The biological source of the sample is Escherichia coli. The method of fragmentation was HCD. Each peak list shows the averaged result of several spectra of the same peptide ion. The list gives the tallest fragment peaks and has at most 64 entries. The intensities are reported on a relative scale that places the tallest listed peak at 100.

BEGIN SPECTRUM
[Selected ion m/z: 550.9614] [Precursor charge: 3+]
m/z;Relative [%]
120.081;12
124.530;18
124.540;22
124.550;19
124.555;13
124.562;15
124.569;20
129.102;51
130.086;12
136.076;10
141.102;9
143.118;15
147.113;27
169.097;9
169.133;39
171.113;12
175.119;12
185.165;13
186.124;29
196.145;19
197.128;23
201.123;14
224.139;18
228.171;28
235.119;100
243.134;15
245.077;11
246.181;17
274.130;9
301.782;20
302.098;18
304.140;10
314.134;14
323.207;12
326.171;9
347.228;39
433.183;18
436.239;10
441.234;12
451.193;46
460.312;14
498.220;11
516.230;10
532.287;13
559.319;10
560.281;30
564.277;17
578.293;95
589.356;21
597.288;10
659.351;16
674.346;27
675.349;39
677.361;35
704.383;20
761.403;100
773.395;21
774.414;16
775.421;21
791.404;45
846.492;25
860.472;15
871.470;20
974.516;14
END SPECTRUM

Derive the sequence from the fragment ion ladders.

For the precursor at m/z 550.9614 in charge state 3+, the neutral mass is 1649.862 Da.

y series, reading in from the C-terminus, initial value water plus a proton (19.018):
y1 147.113: +128.095 = K
y2 246.181: +99.068 = V
y3 347.228: +101.047 = T
y4 460.312: +113.084 = L/I
y5 589.356: +129.044 = E
y6 704.383: +115.027 = D
y7 761.403: +57.020 = G
y8 860.472: +99.069 = V
y9 974.516: +114.044 = N
Going from the last y ion to the whole peptide (MH+): 676.35 = a gap that this step does not resolve

b ladder, starting at 1.007 for a proton, read from the N-terminus:
b2 235.119: +234.112 = a gap consistent with A + Y, or F + S, or H + P
b4 451.193: +216.074 = a gap consistent with C + L/I, or D + T, or E + S
b5 578.293: +127.100 = L/I(+14.02)
b6 677.361: +99.068 = V
b7 791.404: +114.043 = N

Sequence with mass gaps: <234.112><216.074>L[Methyl]VNVGDELTVK. L stands for leucine or isoleucine, which have the same mass.

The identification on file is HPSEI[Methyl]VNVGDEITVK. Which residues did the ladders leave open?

Gap 234.112 -> HP (234.112)
Gap 216.074 -> SE (216.075)
Whole peptide: calculated 1649.862 Da, measured 1649.862.

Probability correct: 0.99
Marked peaks: 147.113 [y1] | 246.181 [y2] | 347.228 [y3] | 460.312 [y4] | 589.356 [y5] | 704.383 [y6] | 761.403 [y7] | 860.472 [y8] | 974.516 [y9] | 235.119 [b2] | 451.193 [b4] | 578.293 [b5] | 677.361 [b6] | 791.404 [b7] | 129.102 [y1-H2O] | 130.086 [y1-NH3] | 228.171 [y2-H2O] | 304.140 [b3-H2O] | 433.183 [b4-H2O] | 560.281 [b5-H2O] | 659.351 [b6-H2O] | 773.395 [b7-H2O] | 201.123 [int(TV)] | 243.134 [int(EI)] | 245.077 [int(DE)] | 302.098 [int(GDE)] | 314.134 [int(PSE)] | 441.234 [int(PSEI[Methyl])]